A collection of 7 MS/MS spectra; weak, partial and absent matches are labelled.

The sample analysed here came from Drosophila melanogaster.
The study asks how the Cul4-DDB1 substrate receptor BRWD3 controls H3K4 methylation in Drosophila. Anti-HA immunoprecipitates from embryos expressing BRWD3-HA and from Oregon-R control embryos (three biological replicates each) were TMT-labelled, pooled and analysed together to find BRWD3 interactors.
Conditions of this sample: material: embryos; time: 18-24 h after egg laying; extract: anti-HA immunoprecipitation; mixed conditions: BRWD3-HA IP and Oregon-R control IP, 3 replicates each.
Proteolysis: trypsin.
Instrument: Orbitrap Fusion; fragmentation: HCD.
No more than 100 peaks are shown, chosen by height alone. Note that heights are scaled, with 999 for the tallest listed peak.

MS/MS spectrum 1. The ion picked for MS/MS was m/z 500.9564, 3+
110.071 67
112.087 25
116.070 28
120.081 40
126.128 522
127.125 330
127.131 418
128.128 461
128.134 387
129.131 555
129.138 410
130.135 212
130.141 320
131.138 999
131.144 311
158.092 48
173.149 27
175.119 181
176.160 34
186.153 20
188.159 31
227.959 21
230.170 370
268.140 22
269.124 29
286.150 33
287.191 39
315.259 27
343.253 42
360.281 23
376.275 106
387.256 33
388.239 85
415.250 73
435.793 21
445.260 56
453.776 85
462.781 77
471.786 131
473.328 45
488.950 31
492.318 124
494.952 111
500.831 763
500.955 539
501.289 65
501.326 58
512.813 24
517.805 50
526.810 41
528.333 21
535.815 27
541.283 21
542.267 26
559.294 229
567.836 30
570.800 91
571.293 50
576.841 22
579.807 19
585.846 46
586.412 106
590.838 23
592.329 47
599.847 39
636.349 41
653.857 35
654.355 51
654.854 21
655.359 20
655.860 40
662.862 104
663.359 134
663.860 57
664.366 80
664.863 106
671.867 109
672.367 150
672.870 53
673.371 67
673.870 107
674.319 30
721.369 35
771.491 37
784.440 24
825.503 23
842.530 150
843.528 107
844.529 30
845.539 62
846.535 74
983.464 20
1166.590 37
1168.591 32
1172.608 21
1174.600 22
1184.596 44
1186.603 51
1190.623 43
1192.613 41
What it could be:
- [TMT6plex]-DTIARRQQQR (confidence 40%)
Ion assignments: R-NH3 immonium at 112.09; tag reporter at 126.13; tag reporter at 127.13; tag reporter at 127.13; tag reporter at 128.13; tag reporter at 128.13; tag reporter at 129.13; tag reporter at 129.14; tag reporter at 130.14; tag reporter at 130.14; tag reporter at 131.14; tag reporter at 131.14; y1-NH3 at 158.09; y1 at 175.12; whole tag at 230.17; y2-NH3 at 286.15; b6-H2O++ at 462.78; b6++ at 471.79; precursor-H2O+++ at 494.95; precursor+++ at 500.96; precursor+++ iso1 at 501.29; b7-H2O++ at 526.81; b7++ at 535.82; y4-H2O at 541.28; y4-NH3 at 542.27; y4 at 559.29; b8-H2O++ at 590.84; b8++ at 599.85

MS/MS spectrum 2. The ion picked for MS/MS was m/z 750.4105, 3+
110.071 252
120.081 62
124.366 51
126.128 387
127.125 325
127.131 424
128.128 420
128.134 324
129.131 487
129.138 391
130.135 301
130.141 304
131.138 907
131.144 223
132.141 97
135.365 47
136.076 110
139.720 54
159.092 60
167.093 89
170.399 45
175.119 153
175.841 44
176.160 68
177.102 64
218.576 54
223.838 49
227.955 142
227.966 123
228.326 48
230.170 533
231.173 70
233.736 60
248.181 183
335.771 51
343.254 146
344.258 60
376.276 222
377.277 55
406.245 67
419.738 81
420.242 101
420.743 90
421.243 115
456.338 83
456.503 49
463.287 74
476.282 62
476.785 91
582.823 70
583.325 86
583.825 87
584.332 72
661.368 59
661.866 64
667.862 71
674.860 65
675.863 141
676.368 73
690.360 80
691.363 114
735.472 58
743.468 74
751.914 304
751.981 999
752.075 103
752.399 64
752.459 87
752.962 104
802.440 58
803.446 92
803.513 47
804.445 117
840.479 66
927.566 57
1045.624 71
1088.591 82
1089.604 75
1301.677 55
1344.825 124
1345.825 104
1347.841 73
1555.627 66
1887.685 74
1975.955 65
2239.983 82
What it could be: no confident match

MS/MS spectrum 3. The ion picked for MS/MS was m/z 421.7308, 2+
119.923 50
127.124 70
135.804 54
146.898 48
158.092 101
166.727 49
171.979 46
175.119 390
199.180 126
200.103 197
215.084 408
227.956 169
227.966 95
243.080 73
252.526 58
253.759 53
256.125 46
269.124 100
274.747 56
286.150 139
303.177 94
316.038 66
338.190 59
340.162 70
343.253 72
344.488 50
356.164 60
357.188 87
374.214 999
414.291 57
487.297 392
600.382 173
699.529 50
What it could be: unknown

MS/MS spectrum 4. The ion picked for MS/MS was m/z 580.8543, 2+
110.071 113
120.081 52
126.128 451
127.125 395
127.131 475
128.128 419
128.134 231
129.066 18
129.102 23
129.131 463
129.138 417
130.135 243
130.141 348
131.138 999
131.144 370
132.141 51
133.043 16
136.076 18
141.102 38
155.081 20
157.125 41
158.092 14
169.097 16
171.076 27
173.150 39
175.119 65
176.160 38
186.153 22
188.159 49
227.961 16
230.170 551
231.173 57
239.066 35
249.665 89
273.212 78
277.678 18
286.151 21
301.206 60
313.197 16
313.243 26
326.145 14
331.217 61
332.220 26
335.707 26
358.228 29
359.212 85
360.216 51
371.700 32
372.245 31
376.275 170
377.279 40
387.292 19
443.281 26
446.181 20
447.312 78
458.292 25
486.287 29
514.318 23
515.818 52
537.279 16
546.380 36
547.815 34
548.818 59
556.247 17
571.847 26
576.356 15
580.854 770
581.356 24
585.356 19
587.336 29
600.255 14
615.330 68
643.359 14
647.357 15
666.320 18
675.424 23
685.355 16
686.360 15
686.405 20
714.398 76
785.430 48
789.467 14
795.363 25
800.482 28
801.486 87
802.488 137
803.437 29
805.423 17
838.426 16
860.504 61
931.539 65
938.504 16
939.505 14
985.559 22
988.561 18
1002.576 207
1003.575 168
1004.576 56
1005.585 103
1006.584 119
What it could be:
- [TMT6plex]-AAAAAEAK[TMT6plex] (confidence 90%)
Mods: a TMT 6/10/11-plex tag on the N-terminus and a TMT 6/10/11-plex tag on K8; Elemental formula: C45[13C]8H91N11[15N]2O15; Matched intensity: 72%; Protein match: protein kinase C (Pkcdelta, Q9VYN1); Protein's organism: Drosophila melanogaster
Ion assignments: tag reporter at 126.13; tag reporter at 127.13; tag reporter at 127.13; tag reporter at 128.13; tag reporter at 128.13; tag reporter at 129.13; tag reporter at 129.14; tag reporter at 130.14; tag reporter at 130.14; tag reporter at 131.14; tag reporter at 131.14; tag reporter iso1 at 132.14; whole tag at 230.17; whole tag iso1 at 231.17; a1 at 273.21; b1 at 301.21; b2 at 372.25; y1 at 376.28; y1 iso1 at 377.28; b3 at 443.28; y2 at 447.31; b4 at 514.32; precursor-H2O++ at 571.85; y3 at 576.36; precursor++ at 580.85; precursor++ iso1 at 581.36; b5 at 585.36; a6 at 686.41; b6 at 714.40; b7 at 785.43; y6 at 789.47; y7 at 860.50

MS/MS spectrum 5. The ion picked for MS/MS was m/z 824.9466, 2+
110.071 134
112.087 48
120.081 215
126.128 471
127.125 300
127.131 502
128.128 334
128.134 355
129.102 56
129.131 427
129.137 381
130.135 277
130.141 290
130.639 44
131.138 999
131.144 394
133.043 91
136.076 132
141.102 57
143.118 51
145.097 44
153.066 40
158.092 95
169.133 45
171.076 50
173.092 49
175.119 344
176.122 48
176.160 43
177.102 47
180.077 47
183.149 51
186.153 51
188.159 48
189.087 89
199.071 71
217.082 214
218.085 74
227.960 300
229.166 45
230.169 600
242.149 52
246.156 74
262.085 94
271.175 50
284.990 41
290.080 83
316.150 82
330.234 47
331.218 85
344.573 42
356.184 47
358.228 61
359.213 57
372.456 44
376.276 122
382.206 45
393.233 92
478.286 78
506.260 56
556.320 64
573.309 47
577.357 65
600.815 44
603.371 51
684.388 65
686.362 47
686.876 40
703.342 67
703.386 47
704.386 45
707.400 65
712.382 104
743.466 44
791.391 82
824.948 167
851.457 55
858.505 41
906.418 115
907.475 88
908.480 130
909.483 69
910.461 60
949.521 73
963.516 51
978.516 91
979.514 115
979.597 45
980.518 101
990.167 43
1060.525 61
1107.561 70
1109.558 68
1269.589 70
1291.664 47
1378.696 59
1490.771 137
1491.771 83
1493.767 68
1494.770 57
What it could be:
- [TMT6plex]-QNFGDDITLQLR (confidence 55%)
Ion assignments: R-NH3 immonium at 112.09; F immonium at 120.08; tag reporter at 126.13; tag reporter at 127.13; tag reporter at 127.13; tag reporter at 128.13; tag reporter at 128.13; tag reporter at 129.13; tag reporter at 129.14; tag reporter at 130.14; tag reporter at 130.14; tag reporter at 131.14; tag reporter at 131.14; y1-NH3 at 158.09; y1 at 175.12; y1 iso1 at 176.12; whole tag at 230.17; y2-NH3 at 271.18; a1 at 330.23; b1 at 358.23; b5 at 791.39; precursor++ at 824.95; y7 at 858.51; b6 at 906.42; y11 at 1291.66

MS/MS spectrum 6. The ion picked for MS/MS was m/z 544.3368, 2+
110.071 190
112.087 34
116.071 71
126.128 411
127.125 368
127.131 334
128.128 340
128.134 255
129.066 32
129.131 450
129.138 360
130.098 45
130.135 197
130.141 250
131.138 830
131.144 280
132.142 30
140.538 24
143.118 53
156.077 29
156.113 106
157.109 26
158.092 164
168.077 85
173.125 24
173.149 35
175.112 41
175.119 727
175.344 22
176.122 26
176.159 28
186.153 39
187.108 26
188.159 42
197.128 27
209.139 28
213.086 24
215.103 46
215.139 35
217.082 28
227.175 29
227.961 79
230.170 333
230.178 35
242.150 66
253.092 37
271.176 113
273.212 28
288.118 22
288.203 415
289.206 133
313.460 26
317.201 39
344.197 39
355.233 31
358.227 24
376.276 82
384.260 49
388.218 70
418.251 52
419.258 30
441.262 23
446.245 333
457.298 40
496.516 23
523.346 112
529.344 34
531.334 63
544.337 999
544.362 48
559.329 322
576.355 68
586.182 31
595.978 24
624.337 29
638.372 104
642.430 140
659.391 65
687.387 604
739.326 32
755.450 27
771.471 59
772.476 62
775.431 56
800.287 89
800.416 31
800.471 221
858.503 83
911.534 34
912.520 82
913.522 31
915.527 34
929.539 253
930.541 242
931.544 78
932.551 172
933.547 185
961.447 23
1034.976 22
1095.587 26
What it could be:
- [TMT6plex]-SEIQLLR (confidence 80%)
Ion assignments: R-NH3 immonium at 112.09; tag reporter at 126.13; tag reporter at 127.13; tag reporter at 127.13; tag reporter at 128.13; tag reporter at 128.13; tag reporter at 129.13; tag reporter at 129.14; tag reporter at 130.14; tag reporter at 130.14; tag reporter at 131.14; tag reporter at 131.14; tag reporter iso1 at 132.14; y1-H2O at 157.11; y1-NH3 at 158.09; y1 at 175.12; y1 iso1 at 176.12; int LL at 227.18; whole tag at 230.17; int IQ at 242.15; y2-NH3 at 271.18; y2 at 288.20; y2 iso1 at 289.21; b1 at 317.20; int IQL at 355.23; y3-NH3 at 384.26; a2 at 418.25; a2 iso1 at 419.26; b2 at 446.25; y4 at 529.34; a3 at 531.33; precursor++ at 544.34; b3 at 559.33; y5 at 642.43; a4 at 659.39; b4 at 687.39; y6 at 771.47; a5 at 772.48; b5 at 800.47

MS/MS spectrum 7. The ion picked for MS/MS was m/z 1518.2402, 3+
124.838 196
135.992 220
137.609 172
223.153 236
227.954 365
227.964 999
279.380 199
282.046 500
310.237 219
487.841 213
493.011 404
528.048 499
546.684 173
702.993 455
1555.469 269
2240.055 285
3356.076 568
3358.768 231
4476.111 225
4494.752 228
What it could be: no peptide assigned